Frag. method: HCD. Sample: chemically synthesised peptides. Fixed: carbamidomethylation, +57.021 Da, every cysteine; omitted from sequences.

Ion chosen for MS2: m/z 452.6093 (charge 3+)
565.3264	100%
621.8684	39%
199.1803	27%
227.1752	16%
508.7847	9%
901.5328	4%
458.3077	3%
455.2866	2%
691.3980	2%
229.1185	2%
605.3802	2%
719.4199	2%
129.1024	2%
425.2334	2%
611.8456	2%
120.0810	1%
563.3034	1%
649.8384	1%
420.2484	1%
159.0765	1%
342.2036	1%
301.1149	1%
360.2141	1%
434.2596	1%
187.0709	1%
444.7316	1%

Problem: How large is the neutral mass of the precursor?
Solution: The calculation (m/z − 1.00728) × 3 returns 1354.806 Da.

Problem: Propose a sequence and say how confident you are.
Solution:
1. LLIDPIKELSSK [firm]

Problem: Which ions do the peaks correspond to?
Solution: 129.1024 [y1-H2O+]; 199.1803 [a2+]; 227.1752 [b2+]; 229.1185 [int. ID]; 342.2036 [int. LID]; 434.2596 [y4+]; 455.2866 [b4+]; 508.7847 [y9++]; 563.3034 [y5+]; 565.3264 [y10++]; 621.8684 [y11++]; 691.3980 [y6+]; 901.5328 [y8+]

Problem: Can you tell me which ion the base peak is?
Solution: For m/z 565.3264, the assignment is y10++: the last 10 residues (IDPIKELSSK), charge 2+.

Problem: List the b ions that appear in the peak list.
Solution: b2 and b4.

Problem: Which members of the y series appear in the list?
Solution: y4, y5, y6, y8, y9, y10 and y11.